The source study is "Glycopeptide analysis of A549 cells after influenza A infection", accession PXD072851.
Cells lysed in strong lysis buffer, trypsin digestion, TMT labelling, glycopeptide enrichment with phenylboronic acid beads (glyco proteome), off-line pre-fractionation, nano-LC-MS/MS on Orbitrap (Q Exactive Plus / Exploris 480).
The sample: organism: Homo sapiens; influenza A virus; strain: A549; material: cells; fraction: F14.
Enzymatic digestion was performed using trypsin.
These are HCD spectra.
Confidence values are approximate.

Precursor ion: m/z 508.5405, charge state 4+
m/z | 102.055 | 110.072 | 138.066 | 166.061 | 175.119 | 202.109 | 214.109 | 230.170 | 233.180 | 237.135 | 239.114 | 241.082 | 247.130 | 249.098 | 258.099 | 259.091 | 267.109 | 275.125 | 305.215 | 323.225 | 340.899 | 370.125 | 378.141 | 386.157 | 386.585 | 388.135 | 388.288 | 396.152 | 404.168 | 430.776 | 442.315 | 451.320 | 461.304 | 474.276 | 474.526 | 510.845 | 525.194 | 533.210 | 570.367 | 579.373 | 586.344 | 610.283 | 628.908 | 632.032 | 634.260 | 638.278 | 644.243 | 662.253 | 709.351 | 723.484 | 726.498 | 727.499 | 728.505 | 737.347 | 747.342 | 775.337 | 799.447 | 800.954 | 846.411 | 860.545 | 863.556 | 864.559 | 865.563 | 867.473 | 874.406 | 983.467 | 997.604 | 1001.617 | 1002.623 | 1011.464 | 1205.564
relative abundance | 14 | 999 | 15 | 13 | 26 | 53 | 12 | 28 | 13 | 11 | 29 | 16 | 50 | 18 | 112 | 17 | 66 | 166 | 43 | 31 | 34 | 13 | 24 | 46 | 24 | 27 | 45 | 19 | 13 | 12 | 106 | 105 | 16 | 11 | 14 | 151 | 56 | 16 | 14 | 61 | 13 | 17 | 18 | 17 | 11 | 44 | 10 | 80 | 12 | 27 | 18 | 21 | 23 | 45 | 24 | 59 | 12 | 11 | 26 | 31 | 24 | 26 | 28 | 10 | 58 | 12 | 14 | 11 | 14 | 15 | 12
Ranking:
1. HHEEEIVHHK[TMTpro]K[TMTpro], probability 0.99
Mods: a TMTpro tag on K10 and a TMTpro tag on K11; Chemical formula: C78[13C]14H145N23[15N]4O24; Cleavages seen: 10 of 10; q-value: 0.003; Species: Homo sapiens; Residues whose order the peaks leave open: none
Peak labels: 451.320 y1; 442.315 y2^2+; 510.845 y3^2+; 340.899 y3^3+; 579.373 y4^2+; 386.585 y4^3+; 628.908 y5^2+; 586.344 y9^3+; 632.032 y10^3+; 474.276 y10^4+; 275.125 b2; 138.066 b2^2+; 404.168 b3; 533.210 b4; 267.109 b4^2+; 662.253 b5; 775.337 b6; 874.406 b7; 1011.464 b8; 386.157 b3-H2O; 644.243 b5-H2O; 247.130 a2; 634.260 a5; 747.342 a6; 846.411 a7; 983.467 a8; 237.135 int. VH; 241.082 int. EE-H2O; 259.091 int. EE; 370.125 int. EEE-H2O; 378.141 int. HEE-H2O; 388.135 int. EEE; 396.152 int. HEE; 525.194 int. HEEE; 570.367 int. HK[TMTpro]; 102.055 imm E; 110.072 imm H; 305.215 tag ion; 474.526 y10^4+ 13C